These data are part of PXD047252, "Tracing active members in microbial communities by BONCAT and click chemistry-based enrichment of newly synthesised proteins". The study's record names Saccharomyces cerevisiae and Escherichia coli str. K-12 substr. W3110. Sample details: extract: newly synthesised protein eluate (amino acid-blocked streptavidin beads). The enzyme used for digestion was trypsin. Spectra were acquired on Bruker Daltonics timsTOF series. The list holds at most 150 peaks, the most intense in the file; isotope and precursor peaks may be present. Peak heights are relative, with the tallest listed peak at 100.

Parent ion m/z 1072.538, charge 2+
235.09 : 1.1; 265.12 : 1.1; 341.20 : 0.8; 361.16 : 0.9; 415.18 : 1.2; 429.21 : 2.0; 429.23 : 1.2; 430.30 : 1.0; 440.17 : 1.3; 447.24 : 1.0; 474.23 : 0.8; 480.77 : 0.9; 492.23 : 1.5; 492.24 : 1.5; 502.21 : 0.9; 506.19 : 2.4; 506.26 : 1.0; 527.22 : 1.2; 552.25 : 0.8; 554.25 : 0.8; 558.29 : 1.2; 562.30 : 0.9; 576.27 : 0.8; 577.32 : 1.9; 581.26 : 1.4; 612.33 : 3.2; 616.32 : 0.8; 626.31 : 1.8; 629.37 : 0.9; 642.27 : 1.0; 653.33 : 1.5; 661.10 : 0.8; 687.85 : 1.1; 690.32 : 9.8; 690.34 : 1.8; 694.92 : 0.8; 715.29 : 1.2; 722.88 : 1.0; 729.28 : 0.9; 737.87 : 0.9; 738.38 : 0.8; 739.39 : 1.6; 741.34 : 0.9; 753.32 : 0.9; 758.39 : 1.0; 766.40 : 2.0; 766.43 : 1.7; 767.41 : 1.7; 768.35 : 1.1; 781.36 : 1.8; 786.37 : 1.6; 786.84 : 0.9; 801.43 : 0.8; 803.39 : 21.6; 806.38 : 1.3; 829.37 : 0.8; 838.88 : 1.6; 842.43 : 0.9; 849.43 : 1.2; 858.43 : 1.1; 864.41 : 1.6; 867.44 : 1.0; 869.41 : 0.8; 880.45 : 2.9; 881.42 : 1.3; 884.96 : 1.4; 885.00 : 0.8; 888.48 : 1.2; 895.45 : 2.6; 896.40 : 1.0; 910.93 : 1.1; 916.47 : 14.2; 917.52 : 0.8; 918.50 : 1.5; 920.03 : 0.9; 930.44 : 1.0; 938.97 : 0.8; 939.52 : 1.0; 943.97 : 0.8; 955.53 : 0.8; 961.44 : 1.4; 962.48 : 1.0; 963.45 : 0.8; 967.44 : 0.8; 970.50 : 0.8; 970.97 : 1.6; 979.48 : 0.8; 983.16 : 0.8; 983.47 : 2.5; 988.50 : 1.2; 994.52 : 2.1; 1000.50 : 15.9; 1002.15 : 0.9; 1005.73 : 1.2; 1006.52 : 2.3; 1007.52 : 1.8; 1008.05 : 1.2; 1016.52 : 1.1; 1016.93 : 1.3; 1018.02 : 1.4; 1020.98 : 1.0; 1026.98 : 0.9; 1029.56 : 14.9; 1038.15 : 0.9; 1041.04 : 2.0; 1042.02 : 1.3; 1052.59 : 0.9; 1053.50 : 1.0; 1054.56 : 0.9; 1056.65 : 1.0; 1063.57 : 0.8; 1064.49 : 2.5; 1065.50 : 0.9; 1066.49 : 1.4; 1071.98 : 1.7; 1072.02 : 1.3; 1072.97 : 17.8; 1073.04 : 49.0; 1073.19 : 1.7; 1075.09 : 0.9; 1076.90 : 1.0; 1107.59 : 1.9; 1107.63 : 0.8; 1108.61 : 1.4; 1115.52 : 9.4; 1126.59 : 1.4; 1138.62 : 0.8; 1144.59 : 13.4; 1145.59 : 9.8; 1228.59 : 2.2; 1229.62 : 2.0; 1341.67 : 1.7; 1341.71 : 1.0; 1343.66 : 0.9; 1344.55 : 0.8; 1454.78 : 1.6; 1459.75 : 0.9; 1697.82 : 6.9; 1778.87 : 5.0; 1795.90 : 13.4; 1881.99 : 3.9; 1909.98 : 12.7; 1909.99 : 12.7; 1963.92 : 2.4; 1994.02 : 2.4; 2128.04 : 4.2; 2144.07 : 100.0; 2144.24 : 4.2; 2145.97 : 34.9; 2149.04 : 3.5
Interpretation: M[Oxidation]KDDAIIILDPVNQDVITD
Confidence in the match: firm
Alternative assignments: nothing close
PTMs: oxidation on M1; Molecular formula: C92H154N22O34S; Theoretical neutral mass: 2143.0719 Da; Explained intensity: 49%; Order not fixed by the main ion series: M1-D4, A5-I6, P11-N13, Q14-D15, V16-I17, T18-D19
Peak labels: y2+ 235.09, y4-H2O+ 429.23, y4+ 447.24, b4+ 506.19, PVNQD internal 554.25, b6-CH4SO+ 626.31, PVNQDV internal 653.33, b6+ 690.32, y6+ 690.34, b7-NH3+ 786.37, b7+ 803.39, b15++ 849.43, a8+ 888.48, b8+ 916.47, y9-NH3+ 983.47, y9+ 1000.50, b9+ 1029.56, y10+ 1115.52, b10-H2O+ 1126.59, b10+ 1144.59, b10+ iso1 1145.59, y11+ 1228.59, y12+ 1341.71, b13+ 1454.78, b15+ 1697.82, b16-H2O+ 1778.87, a17+ 1881.99, b17+ 1909.99, b18-NH3+ 1994.02, precursor+ 2144.07